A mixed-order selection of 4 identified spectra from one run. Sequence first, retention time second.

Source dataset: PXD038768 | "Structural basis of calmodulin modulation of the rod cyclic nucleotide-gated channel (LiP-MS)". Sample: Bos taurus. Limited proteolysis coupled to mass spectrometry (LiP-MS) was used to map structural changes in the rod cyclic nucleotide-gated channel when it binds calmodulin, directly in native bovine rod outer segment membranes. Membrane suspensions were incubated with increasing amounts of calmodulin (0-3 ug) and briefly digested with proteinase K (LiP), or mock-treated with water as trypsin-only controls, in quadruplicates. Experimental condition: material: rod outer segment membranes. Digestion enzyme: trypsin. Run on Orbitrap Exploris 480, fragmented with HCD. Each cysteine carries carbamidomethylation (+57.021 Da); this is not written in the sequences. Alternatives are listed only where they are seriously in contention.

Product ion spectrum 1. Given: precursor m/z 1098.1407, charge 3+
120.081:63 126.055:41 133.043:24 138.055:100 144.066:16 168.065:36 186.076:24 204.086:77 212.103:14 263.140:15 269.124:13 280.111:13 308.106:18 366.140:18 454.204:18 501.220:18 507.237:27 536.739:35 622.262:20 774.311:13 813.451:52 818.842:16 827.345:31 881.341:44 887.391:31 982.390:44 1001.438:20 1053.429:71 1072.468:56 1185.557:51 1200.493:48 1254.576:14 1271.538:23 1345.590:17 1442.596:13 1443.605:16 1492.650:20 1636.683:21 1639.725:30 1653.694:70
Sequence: FTGHESDINAICFFPNGNAFATGSDDATCR - 99%
Peak identities: immonium F at 120.08, immonium C(cam) at 133.04, int(PN) at 212.10, int(PNG) at 269.12, int(CF-CO) at 280.11, int(CF) at 308.11, int(PNGNA) at 454.20, b9 2+ at 501.22, y4 at 507.24, b10 2+ at 536.74, y5 at 622.26, b7 at 774.31, y16-NH3 2+ at 818.84, y16 2+ at 827.35, y8 at 881.34, b8 at 887.39, y9 at 982.39, b9 at 1001.44, y10 at 1053.43, b10 at 1072.47, b11 at 1185.56, y11 at 1200.49, y12 at 1271.54, b12 at 1345.59, y14 at 1442.60, y14 isotope at 1443.61, b13 at 1492.65, y16-NH3 at 1636.68, b14 at 1639.73, y16 at 1653.69
RT: 110.3 min

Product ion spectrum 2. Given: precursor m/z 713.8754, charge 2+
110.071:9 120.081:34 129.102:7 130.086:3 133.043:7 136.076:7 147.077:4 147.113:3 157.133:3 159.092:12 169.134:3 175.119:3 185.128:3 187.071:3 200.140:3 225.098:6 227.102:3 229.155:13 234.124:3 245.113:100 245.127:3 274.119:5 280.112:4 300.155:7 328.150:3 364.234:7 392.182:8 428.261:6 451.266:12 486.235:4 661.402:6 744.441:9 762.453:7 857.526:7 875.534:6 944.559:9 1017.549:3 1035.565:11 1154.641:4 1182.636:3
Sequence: IIHSPLTICFPE - 99%
Peak identities: immonium H at 110.07, immonium F at 120.08, immonium C(cam) at 133.04, int(HS) at 225.10, y2-H2O at 227.10, y2 at 245.11, int(FP) at 245.13, b3 at 364.23, y3 at 392.18, b4 at 451.27, b6 at 661.40, b7-H2O at 744.44, b7 at 762.45, b8-H2O at 857.53, b8 at 875.53, b9-H2O at 1017.55, b9 at 1035.57, a10 at 1154.64, b10 at 1182.64
RT: 110.6 min

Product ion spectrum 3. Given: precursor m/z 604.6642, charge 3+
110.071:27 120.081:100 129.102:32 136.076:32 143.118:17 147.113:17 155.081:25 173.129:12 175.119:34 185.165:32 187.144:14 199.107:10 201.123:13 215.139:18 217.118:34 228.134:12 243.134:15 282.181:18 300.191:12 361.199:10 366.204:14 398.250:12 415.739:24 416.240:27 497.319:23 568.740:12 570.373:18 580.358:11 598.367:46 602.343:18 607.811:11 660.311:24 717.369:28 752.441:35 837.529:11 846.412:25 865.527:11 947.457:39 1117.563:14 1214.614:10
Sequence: RAGIVTPGLTEDQLWR - 99%
Peak identities: y1 at 175.12, y2 at 361.20, b4 at 398.25, b5 at 497.32, a6 at 570.37, b6-H2O at 580.36, b6 at 598.37, y4 at 602.34, y10 2+ at 607.81, y5 at 717.37, b8 at 752.44, a9 at 837.53, y6 at 846.41, b9 at 865.53, y7 at 947.46, y9 at 1117.56, y10 at 1214.61
RT: 90.7 min

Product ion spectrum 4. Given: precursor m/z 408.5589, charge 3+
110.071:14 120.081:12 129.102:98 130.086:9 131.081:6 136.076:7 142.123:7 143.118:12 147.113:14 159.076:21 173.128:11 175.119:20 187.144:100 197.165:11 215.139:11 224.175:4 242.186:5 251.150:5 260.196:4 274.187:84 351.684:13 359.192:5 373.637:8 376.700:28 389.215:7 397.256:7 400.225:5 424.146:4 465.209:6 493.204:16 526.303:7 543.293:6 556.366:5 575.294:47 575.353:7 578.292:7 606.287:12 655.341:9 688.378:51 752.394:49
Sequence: TITGVPEEHIK - 99%
Peak identities: immonium H at 110.07, y1-H2O at 129.10, y1-NH3 at 130.09, y1 at 147.11, a2 at 187.14, b2 at 215.14, y2-H2O at 242.19, y2 at 260.20, y6 2+ at 376.70, y3 at 397.26, int(PEEH) at 493.20, y4 at 526.30, int(PEEHI) at 606.29, y5 at 655.34, y6 at 752.39
RT: 47.2 min